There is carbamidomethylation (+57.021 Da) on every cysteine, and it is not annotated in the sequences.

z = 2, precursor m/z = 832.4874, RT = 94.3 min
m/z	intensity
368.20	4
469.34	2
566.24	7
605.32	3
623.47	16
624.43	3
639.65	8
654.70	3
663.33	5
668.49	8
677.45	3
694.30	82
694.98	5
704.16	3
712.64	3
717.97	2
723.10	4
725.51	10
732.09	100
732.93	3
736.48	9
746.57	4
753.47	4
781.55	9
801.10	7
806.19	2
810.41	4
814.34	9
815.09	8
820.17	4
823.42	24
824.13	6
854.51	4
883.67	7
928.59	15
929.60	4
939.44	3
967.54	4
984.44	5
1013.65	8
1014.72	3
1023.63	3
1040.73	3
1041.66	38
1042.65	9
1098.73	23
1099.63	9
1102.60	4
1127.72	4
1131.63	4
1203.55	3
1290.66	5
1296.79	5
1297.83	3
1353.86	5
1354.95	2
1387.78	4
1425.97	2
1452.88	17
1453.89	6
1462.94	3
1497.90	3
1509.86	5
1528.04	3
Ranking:
* R(+10)PIGSFIFLGPTGVGK(+8) [low, 50%]
* R(+10)PIGSFLFLGPTGVGK(+8) [low, 50%]
Mass alone cannot separate the I and L versions.
Precursor neutral mass: 1662.960 Da
Explained peaks, taking the likeliest candidate: 368.20 y4+, 469.34 y5+, 623.47 y7+, 736.48 y8+, 883.67 y9+, 1497.90 y15+, 668.49 b6+, 781.55 b7+, 928.59 b8+, 1041.66 b9+, 1098.73 b10+, 1296.79 b12+, 1353.86 b13+, 1452.88 b14+, 1509.86 b15+, 605.32 y7-H2O+, 1023.63 b9-H2O+, 753.47 a7+, 1013.65 a9+, 823.42 prec-H2O++, 624.43 y7+ isotope, 929.60 b8+ isotope, 1042.65 b9+ isotope, 1099.63 b10+ isotope, 1297.83 b12+ isotope, 1354.95 b13+ isotope, 1453.89 b14+ isotope

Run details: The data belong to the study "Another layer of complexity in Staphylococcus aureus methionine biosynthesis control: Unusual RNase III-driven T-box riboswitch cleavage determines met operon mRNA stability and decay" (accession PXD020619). The material is from Staphylococcus aureus subsp. aureus str. Newman. Proteolysis was carried out with trypsin. These are CID spectra. Fragment tolerance: 0.5 m/z.